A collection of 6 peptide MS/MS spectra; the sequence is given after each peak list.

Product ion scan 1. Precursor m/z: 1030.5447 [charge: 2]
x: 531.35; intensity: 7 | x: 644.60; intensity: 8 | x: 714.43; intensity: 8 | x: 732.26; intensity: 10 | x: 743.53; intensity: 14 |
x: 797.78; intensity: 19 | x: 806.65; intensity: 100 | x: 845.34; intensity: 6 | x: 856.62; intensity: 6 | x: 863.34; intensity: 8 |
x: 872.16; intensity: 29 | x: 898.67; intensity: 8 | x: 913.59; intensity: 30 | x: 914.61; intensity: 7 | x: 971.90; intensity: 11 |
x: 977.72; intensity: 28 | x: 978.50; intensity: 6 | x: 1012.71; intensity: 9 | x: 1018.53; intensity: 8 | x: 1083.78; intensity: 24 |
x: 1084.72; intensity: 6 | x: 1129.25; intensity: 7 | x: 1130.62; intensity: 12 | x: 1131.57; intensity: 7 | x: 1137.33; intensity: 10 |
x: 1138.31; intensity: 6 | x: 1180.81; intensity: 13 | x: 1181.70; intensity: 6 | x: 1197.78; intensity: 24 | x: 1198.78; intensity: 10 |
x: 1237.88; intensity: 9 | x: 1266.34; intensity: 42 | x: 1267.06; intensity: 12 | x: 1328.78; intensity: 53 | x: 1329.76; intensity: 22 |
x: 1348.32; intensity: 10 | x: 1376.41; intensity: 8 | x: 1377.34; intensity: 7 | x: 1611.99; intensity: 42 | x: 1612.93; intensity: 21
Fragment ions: 531.35 is y5; 644.60 is y6; 743.53 is y7; 856.62 is y8; 913.59 is y9; 1083.78 is y11; 1197.78 is y12; 1328.78 is y13; 1611.99 is y16; 806.65 is y16 2+; 872.16 is y17 2+; 732.26 is b7; 863.34 is b8; 1180.81 is y12-NH3; 845.34 is b8-H2O; 1130.62 is b11-NH3; 914.61 is y9 M+1; 1084.72 is y11 M+1; 1131.57 is b11-NH3 M+1; 1181.70 is y12-NH3 M+1; 1198.78 is y12 M+1; 1329.76 is y13 M+1; 1612.93 is y16 M+1
Assignment: STEMPSVMNGLGIVIVSTPK, confident, 99%

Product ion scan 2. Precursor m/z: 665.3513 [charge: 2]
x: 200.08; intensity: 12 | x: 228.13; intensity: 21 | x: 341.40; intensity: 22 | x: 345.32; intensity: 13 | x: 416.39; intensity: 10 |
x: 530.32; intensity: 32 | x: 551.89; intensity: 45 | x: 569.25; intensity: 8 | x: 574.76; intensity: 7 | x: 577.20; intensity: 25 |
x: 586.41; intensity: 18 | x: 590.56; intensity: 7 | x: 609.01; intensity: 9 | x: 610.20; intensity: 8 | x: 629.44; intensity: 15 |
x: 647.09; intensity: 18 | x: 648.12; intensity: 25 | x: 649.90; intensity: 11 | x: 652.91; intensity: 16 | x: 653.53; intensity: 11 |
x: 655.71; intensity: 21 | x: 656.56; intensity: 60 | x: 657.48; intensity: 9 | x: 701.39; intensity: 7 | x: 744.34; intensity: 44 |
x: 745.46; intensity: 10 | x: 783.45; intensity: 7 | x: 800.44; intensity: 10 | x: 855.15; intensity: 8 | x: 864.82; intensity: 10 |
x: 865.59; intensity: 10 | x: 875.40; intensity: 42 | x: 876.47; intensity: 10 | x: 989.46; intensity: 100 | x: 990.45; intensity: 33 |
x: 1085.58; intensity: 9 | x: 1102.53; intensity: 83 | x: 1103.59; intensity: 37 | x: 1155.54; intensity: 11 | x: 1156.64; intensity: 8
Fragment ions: 345.32 is y3; 416.39 is y4; 530.32 is y5; 629.44 is y6; 744.34 is y7; 875.40 is y8; 989.46 is y9; 1102.53 is y10; 551.89 is y10 2+; 228.13 is b2; 341.40 is b3; 586.41 is b5; 701.39 is b6; 800.44 is b7; 1155.54 is b11; 1085.58 is y10-NH3; 569.25 is b5-NH3; 783.45 is b7-NH3; 200.08 is a2; 656.56 is parent-H2O 2+; 745.46 is y7 M+1; 876.47 is y8 M+1; 990.45 is y9 M+1; 1103.59 is y10 M+1; 1156.64 is b11 M+1
Assignment: NIINMDVNAGIR, confident, 99%

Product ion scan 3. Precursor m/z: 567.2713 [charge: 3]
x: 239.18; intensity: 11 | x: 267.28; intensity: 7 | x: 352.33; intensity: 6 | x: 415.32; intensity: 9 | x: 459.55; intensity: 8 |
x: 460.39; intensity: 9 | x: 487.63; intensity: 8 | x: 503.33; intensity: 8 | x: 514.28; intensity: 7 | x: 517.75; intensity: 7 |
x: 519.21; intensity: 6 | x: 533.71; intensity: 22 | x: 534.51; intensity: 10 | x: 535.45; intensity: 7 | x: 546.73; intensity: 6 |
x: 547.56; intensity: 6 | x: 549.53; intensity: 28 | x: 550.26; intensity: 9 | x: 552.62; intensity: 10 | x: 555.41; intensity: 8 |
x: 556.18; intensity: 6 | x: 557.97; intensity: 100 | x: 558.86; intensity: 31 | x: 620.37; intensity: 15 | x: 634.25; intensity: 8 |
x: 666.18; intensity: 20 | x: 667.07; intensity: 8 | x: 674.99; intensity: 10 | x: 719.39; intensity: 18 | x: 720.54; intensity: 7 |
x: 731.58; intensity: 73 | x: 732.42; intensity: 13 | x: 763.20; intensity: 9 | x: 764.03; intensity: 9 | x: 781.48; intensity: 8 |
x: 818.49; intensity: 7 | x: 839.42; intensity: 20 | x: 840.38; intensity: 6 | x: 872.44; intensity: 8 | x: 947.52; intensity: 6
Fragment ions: 634.25 is y5; 781.48 is y6; 546.73 is y9 2+; 674.99 is y11 2+; 731.58 is y12 2+; 239.18 is b2; 352.33 is b3; 503.33 is y8 2+ or y4-NH3; 533.71 is b9 2+ or y13 3+; 763.20 is b13 2+ or y6-H2O
Assignment: THLQQSSHFNVMDR, confident, 99%

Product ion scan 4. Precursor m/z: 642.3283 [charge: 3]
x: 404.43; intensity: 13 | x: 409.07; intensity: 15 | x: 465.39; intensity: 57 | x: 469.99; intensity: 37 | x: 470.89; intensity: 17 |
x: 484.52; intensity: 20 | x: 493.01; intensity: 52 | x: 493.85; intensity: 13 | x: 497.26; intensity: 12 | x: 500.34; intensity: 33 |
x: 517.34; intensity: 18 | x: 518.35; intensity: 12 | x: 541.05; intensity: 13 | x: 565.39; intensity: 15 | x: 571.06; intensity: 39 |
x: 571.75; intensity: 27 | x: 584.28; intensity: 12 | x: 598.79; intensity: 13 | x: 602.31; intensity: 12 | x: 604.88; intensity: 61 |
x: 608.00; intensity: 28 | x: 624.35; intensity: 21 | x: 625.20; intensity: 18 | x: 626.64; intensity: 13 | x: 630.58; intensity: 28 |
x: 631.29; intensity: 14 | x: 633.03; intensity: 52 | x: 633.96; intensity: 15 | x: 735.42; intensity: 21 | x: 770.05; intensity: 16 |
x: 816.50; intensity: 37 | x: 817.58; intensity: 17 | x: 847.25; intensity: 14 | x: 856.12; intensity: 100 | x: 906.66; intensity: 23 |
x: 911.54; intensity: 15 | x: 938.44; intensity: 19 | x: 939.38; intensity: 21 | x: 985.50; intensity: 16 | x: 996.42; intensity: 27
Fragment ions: 404.43 is y3; 517.34 is y4; 816.50 is y7; 465.39 is y8 2+; 770.05 is y13 2+; 856.12 is y15 2+; 571.06 is y15 3+; 906.66 is y16 2+; 604.88 is y16 3+; 996.42 is b9; 817.58 is y7 M+1
Assignment: LTGDNHDQDIGIEITKR, fairly confident, 90%

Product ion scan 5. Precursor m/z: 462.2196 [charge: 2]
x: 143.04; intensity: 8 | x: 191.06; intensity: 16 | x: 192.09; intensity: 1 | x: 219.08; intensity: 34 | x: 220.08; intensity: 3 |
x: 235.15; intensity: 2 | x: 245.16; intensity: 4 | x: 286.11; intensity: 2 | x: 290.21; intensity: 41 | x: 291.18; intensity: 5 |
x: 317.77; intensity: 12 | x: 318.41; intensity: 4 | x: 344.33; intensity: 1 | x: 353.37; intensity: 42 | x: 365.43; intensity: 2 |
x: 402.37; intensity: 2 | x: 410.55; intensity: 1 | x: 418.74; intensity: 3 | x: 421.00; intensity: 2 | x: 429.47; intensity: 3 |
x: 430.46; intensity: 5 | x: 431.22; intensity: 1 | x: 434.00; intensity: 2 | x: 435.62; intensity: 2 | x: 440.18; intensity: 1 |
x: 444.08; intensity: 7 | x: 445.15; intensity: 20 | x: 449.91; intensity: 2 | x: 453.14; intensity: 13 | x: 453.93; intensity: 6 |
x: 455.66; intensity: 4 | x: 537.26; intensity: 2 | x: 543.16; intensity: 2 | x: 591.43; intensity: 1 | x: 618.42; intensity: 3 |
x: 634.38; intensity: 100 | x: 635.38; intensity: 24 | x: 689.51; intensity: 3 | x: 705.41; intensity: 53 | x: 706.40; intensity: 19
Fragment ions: 537.26 is y5; 634.38 is y6; 317.77 is y6 2+; 705.41 is y7; 353.37 is y7 2+; 418.74 is y8 2+; 219.08 is b2; 290.21 is b3; 191.06 is a2; 453.14 is parent-H2O 2+; 635.38 is y6 M+1
Assignment: SMAPATM[Oxidation]AK, confident, 99%

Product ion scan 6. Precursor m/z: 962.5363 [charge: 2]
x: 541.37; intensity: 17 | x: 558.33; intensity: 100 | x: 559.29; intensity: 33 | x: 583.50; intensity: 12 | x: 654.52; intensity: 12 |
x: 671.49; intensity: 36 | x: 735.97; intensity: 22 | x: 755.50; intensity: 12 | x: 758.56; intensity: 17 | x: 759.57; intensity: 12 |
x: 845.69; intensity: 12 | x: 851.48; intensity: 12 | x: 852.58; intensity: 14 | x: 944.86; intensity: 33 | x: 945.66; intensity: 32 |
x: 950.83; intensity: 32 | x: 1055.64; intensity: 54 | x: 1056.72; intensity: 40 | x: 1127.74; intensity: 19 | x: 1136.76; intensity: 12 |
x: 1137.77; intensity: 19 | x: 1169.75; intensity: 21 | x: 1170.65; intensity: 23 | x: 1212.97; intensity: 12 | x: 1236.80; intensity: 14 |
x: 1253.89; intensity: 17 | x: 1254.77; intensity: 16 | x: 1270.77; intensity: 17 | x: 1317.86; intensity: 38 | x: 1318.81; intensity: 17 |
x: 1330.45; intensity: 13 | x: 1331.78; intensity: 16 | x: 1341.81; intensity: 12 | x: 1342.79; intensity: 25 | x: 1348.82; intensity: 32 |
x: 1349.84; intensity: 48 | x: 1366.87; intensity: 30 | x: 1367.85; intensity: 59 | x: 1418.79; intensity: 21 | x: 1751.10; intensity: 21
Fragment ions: 558.33 is y5; 671.49 is y6; 758.56 is y7; 845.69 is y8; 1055.64 is y10; 1169.75 is y11; 1270.77 is y12; 1341.81 is y13; 583.50 is b5; 654.52 is b6; 755.50 is b7; 1253.89 is b12; 1366.87 is b13; 541.37 is y5-NH3; 851.48 is b8-H2O; 852.58 is b8-NH3; 1236.80 is b12-NH3; 1348.82 is b13-H2O; 1349.84 is b13-NH3; 559.29 is y5 M+1; 1056.72 is y10 M+1; 1254.77 is b12 M+1
Assignment: GIWLIATNPLSSLPNTAR, fairly confident, 90%

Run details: Organisms in this study: Bathymodiolus thermophilus and Bathymodiolus azoricus. Conditions of this sample: material: gill tissue. Enzyme: trypsin. Expect fragment mass errors of up to 0.5 m/z.